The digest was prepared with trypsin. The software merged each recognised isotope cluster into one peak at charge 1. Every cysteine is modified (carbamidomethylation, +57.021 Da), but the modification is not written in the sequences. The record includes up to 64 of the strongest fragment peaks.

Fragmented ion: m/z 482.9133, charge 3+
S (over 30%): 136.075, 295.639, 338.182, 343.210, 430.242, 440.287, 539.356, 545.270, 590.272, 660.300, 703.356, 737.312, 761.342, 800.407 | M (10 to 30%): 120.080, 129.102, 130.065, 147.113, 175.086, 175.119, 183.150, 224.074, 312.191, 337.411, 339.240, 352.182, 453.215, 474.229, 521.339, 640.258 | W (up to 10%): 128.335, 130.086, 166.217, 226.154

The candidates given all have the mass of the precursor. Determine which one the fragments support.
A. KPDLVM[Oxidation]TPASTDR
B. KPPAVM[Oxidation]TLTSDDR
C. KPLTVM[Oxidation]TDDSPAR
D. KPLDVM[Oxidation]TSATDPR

Final answer: C, KPLTVM[Oxidation]TDDSPAR. Matched ions (b and y): 2 for A, 2 for B, 10 for C and 3 for D.

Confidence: very high
Fragment ions:
y1+: 175.119
y3+: 343.210
y4+: 430.242
y5+: 545.270
y6+: 660.300
y7+: 761.342
b2+: 226.154
b3+: 339.240
b4+: 440.287
b5+: 539.356
b5-H2O+: 521.339
int PLT: 312.191